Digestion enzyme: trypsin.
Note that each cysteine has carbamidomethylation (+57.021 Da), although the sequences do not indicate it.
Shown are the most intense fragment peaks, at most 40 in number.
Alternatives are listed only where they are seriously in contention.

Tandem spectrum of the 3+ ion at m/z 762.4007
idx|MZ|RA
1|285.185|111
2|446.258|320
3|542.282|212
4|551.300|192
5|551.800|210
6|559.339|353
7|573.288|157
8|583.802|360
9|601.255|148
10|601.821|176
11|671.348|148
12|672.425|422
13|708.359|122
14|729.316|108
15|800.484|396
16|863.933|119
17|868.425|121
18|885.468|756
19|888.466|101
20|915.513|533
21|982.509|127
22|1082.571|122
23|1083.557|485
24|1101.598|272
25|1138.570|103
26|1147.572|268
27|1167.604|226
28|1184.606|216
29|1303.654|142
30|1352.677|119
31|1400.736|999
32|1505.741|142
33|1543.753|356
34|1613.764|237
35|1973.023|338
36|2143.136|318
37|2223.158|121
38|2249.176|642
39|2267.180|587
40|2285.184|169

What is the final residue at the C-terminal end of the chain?
Lysine, written K.

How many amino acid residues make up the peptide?
Length: 21 residues.

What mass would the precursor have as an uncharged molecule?
First m/z − 1.00728, then × 3: 2284.180 Da.

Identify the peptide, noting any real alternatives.
AAGLTDKDIPTTWDQLLEVAK, 0.99

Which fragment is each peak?
y4 446.26; b11++ 542.28; y9++ 551.30; y9++ isotope 551.80; y5 559.34; b12-H2O++ 583.80; int(PTTWD) 601.26; y10++ 601.82; y6 672.43; int(PTTWDQ) 729.32; y7 800.48; b16++ 863.93; b9-NH3 868.43; b9 885.47; y8 915.51; b10 982.51; b11 1083.56; y9 1101.60; b12-NH3 1167.60; b12 1184.61; b13-H2O 1352.68; y12 1400.74; b15 1613.76; y17 1973.02; y19 2143.14; precursor 2285.18